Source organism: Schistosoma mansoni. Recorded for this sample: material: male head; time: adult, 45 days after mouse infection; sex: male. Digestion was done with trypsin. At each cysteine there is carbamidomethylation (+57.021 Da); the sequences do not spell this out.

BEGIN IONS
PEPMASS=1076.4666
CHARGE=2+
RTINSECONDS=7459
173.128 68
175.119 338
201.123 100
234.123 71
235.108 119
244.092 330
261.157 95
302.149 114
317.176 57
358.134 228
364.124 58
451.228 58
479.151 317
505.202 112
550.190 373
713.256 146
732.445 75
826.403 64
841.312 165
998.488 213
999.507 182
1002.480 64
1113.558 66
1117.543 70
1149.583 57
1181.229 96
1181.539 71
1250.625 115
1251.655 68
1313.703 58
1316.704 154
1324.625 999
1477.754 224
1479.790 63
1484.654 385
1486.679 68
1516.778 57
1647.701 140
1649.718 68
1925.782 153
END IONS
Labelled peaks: 175.119 = y1+, 244.092 = b2+, 358.134 = b3+, 505.202 = b4+, 998.488 = y8+, 1324.625 = y11+, 1484.654 = y12+, 1647.701 = y13+
Sequence: DQNFYCPNDYQTQFGVR (confidence 90%)
Elemental formula: C94H130N26O31S
Mass error: +3.3 ppm
Explained intensity: 44%
Cleavages seen: 7 of 16
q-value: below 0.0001